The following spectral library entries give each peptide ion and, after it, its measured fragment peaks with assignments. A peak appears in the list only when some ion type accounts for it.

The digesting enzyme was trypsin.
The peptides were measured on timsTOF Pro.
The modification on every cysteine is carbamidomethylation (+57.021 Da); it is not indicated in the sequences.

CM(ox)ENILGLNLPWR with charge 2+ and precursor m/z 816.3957
458.245	82	y3+
523.158	32	a4+
551.159	27	b4+
664.236	100	b5+
685.376	45	y5+
798.453	24	y6+
807.882	17	precursor-NH3++
834.344	18	b7+
855.479	99	y7+
968.557	97	y8+
1174.539	21	b10+
1306.714	16	y11-H2O+
Confidence: 0.99

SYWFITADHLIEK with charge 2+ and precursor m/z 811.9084
276.148	9	y2+
389.239	9	y3+
437.177	56	b3+
556.250	18	a4+
584.245	16	b4+
639.376	23	y5+
678.348	19	y11-NH3++
686.858	38	y11++
768.379	12	y12++
780.373	8	b6-H2O+
798.384	10	b6+
926.485	100	y8+
1039.563	43	y9+
1186.639	9	y10+
1372.720	14	y11+
Confidence: 0.99

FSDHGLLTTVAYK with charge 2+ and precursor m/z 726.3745
310.172	44	y2+
332.115	7	b3-H2O+
340.124	10	internal-SDH
381.207	61	y3+
385.697	7	b7++
397.141	17	internal-SDHG
459.195	43	a4+
477.729	10	b9-H2O++
480.274	19	y4+
486.737	11	b9++
487.189	72	b4+
516.213	13	a5+
536.272	10	b10++
542.797	8	y10-H2O++
544.207	56	b5+
551.809	54	y10++
562.785	16	b11-H2O++
581.322	24	y5+
609.325	42	y11++
609.826	45	y11++ 13C
629.299	26	a6+
643.836	9	y12-H2O++
652.838	41	y12++
657.295	47	b6+
682.368	64	y6+
717.366	52	precursor-H2O++
717.867	53	precursor-NH3++
770.378	48	b7+
795.451	52	y7+
853.413	16	b8-H2O+
871.416	21	b8+
908.537	38	y8+
954.460	43	b9-H2O+
965.557	100	y9+
972.473	33	b9+
1053.523	22	b10-H2O+
1071.538	31	b10+
1102.627	12	y10+
1142.573	45	b11+
Confidence: 0.99